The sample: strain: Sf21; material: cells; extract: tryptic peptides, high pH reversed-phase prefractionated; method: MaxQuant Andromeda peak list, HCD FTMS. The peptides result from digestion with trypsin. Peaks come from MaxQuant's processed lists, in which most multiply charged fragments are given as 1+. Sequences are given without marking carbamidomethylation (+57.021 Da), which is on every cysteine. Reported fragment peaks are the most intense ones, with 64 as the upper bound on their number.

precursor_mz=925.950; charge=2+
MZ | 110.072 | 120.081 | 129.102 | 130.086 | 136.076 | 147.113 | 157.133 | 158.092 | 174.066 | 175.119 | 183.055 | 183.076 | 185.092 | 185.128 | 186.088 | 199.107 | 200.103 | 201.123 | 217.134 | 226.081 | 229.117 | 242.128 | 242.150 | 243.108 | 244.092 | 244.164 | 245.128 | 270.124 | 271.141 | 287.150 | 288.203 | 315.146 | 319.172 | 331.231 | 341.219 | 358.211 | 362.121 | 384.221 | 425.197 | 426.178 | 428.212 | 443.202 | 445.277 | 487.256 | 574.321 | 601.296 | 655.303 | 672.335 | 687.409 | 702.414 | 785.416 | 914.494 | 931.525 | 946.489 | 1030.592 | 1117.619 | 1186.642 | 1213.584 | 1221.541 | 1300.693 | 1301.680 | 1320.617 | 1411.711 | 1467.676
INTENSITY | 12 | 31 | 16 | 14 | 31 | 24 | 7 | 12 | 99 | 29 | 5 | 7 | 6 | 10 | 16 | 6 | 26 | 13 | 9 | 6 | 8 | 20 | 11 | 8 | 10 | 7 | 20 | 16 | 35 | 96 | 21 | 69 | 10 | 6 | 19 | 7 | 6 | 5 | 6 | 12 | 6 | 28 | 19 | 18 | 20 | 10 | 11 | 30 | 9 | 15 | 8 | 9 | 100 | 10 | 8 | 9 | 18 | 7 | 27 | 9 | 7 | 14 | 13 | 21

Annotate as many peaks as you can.
175.119 [y1], 288.203 [y2], 702.414 [y6], 946.489 [y8], 1221.541 [y10], 1320.617 [y11], 1467.676 [y12], 200.103 [b2], 271.141 [b3], 384.221 [b4], 158.092 [y1-NH3], 183.076 [b2-NH3], 120.081 [imm F]

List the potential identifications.
AQALFVCDEDATLELR
Posterior probability: 0.99
Alternatives: none